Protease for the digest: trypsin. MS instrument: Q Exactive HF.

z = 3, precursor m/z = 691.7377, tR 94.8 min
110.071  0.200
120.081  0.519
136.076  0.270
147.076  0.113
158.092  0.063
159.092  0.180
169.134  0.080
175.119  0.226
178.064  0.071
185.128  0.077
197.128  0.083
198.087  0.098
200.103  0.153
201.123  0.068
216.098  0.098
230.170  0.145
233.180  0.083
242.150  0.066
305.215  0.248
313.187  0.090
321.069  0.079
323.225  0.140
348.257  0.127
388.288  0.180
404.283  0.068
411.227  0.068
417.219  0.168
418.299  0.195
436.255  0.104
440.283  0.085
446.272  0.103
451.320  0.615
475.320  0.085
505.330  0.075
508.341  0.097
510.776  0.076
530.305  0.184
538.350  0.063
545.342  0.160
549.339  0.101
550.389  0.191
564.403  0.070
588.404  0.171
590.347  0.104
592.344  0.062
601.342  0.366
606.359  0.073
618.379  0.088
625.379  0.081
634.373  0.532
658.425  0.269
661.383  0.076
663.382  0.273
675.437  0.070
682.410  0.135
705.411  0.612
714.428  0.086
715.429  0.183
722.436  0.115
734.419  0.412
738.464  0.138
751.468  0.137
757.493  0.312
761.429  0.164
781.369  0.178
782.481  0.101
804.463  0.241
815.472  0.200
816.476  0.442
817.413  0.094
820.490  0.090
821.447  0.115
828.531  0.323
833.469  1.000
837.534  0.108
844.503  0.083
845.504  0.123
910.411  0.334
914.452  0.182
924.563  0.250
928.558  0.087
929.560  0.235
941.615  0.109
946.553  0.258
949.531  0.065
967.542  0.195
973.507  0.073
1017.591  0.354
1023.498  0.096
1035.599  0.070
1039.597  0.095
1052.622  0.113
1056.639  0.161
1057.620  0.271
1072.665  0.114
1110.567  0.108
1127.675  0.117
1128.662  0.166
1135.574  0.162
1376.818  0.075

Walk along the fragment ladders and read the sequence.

Precursor at m/z 691.7377 and 3+, hence neutral mass 2072.191 Da.

y ions read from the C-terminal end; the starting point is water plus a proton (19.018):
y1 175.119: +156.101 = R
y 417.219: +242.100 = a gap that may be N + Q (this step gives no order)
y 530.305: +113.086 = L/I
y 601.342: +71.037 = A
y 714.428: +113.086 = L/I
y 815.472: +101.044 = T
y 928.558: +113.086 = L/I
Beyond the last y ion, up to the whole peptide (MH+): 1144.64 = a gap of unknown composition

b ions in order from the N-terminus, measured from a proton (1.007):
b1 418.299: +417.292 = L/I with the terminal +304.21
b2 505.330: +87.031 = S
b3 634.373: +129.043 = E
b4 705.411: +71.038 = A
b5 833.469: +128.058 = Q
b6 946.553: +113.084 = L/I
b7 1017.591: +71.038 = A

Between the cleavages of b 1017.591 and y 928.558, by the precursor mass: 128.06 = Q

From these steps alone: [TMTpro]-LSEAQLAQLTLAL{242.100}R. Each L may be isoleucine.

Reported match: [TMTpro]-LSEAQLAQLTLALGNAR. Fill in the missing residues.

- GNA: calculated 242.102, observed 242.100
Its calculated mass is 2072.191 Da, and the precursor gives 2072.191.

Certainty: very strong
Ion assignments:
175.119,y1
417.219,y4
530.305,y5
601.342,y6
714.428,y7
815.472,y8
928.558,y9
418.299,b1
505.330,b2
634.373,b3
705.411,b4
833.469,b5
946.553,b6
1017.591,b7
158.092,y1-NH3
1039.597,y10-NH3
242.150,int. ALG
313.187,int. AQL
305.215,cleaved tag